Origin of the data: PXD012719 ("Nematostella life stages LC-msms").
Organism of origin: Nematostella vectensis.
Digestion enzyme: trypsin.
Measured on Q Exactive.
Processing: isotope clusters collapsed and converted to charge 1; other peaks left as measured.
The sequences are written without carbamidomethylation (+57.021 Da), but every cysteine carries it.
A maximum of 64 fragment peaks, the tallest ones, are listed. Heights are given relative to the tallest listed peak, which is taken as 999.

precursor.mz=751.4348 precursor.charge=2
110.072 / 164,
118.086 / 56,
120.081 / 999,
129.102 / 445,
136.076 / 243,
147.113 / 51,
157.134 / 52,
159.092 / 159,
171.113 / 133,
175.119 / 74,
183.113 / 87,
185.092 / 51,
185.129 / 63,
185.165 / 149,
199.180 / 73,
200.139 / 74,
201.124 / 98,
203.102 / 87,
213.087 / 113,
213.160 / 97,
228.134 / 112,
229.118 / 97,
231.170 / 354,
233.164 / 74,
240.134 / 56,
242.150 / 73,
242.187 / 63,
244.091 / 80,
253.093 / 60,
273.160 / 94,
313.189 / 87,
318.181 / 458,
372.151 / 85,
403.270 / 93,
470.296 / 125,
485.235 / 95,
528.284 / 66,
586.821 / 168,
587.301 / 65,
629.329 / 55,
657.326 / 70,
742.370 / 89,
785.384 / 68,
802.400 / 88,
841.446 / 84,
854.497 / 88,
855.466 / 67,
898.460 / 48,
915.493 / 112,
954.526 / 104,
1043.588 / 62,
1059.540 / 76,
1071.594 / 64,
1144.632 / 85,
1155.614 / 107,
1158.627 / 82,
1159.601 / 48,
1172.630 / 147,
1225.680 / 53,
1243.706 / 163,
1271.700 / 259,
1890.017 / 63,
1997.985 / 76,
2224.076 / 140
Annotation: 118.086 (y1) | 120.081 (imm F) | 171.113 (b2) | 200.139 (LN-CO internal) | 201.124 (EV-CO internal) | 213.160 (y2-H2O) | 228.134 (LN internal) | 229.118 (EV internal) | 231.170 (y2) | 242.150 (QL internal) | 242.187 (LK internal) | 244.091 (NE internal) | 318.181 (b3) | 372.151 (NEQ internal) | 470.296 (LKEV internal) | 485.235 (LNEQ internal) | 528.284 (b5-NH3) | 586.821 (b10(2+)) | 657.326 (b6-NH3) | 785.384 (b7-NH3) | 898.460 (b8-NH3) | 915.493 (b8) | 1043.588 (b9) | 1071.594 (y9) | 1144.632 (a10) | 1155.614 (b10-NH3) | 1172.630 (b10) | 1243.706 (a11) | 1271.700 (b11)
Leading candidate: IGFLNEQLKEVLV (prob. 99%)
Chemical formula: C70H116N16O20; Theoretical neutral mass: 1500.8552 Da; Mass error: -0.1 ppm; Explained intensity: 56%; Bond coverage: 8 of 12; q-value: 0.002; Observed mass: 1500.855 Da; Residues whose order the peaks leave open: I1-G2, N5-L8